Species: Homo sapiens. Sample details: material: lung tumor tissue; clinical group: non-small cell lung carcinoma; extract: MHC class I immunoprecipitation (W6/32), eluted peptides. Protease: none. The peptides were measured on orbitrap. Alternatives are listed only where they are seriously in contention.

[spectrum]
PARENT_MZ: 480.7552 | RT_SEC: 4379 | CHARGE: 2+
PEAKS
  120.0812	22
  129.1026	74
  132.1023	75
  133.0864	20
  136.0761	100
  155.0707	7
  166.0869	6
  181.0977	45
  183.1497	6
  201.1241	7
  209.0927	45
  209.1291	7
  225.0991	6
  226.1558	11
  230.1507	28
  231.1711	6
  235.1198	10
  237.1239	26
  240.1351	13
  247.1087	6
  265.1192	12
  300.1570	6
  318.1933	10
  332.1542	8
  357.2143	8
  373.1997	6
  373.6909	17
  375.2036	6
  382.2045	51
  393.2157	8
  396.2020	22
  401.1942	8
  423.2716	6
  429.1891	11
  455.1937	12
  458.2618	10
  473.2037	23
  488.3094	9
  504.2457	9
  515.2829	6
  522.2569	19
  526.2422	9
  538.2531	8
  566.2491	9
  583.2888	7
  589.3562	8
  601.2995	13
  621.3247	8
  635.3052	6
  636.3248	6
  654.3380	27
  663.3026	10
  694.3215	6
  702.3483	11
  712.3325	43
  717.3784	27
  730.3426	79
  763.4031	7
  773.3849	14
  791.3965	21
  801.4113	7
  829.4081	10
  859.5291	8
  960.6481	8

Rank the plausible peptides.
[Gln->pyro-Glu]-QPYTKEVL - 99%

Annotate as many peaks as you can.
m/z 132.1023: y1 +L
m/z 231.1711: y2 +V
m/z 488.3094: y4 +KE
m/z 589.3562: y5 +T
m/z 209.0927: b2 +[Gln->pyro-Glu]-QP
m/z 473.2037: b4 +YT
m/z 601.2995: b5 +K
m/z 730.3426: b6 +E
m/z 829.4081: b7 +V
m/z 455.1937: b4-H2O
m/z 583.2888: b5-H2O
m/z 712.3325: b6-H2O
m/z 181.0977: a2
m/z 702.3483: a6
m/z 801.4113: a7
m/z 230.1507: int TK
m/z 237.1239: int YT-CO
m/z 247.1087: int YT-H2O
m/z 265.1192: int YT
m/z 357.2143: int KEV
m/z 375.2036: int YTK-H2O
m/z 393.2157: int YTK
m/z 458.2618: int TKEV
m/z 522.2569: int YTKE
m/z 136.0761: imm. Y